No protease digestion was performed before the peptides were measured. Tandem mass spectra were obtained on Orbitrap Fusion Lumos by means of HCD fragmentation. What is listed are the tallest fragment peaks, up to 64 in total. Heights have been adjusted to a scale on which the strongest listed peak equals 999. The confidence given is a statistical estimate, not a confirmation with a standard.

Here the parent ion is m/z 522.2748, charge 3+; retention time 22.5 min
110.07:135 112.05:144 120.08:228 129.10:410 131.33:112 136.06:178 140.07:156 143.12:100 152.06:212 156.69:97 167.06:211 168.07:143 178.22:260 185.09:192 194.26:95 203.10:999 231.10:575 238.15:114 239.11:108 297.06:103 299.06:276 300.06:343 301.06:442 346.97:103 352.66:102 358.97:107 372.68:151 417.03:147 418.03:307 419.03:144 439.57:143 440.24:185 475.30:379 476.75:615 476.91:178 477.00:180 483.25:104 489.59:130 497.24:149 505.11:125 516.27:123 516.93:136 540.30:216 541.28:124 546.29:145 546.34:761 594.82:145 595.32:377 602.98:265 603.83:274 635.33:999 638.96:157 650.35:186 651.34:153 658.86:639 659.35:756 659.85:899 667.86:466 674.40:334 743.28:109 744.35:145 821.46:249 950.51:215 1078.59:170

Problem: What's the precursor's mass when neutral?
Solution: By the relation M = (m/z − 1.00728) × 3, M is 1563.803 Da.

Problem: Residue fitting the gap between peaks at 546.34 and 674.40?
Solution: The residue matching the gap of 128.06 is glutamine (Q), residue mass 128.06.

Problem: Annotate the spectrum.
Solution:
mz,ion
475.30,y4+
238.15,y4++
546.34,y5+ +A
674.40,y6+ +Q
821.46,y7+ +F
950.51,y8+ +E
1078.59,y9+ +K
603.83,y10++ +Q
667.86,y11++ +Q
231.10,b2+ +TE
744.35,b6+
372.68,b6++
129.10,y1-H2O+
595.32,y10-NH3++
658.86,y11-H2O++
659.35,y11-NH3++
203.10,a2+
516.27,parent-H2O+++
120.08,Imm-F
659.85,y11-NH3++ isotope

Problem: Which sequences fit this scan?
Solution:
#1 TEQQKEFQATARK [99%]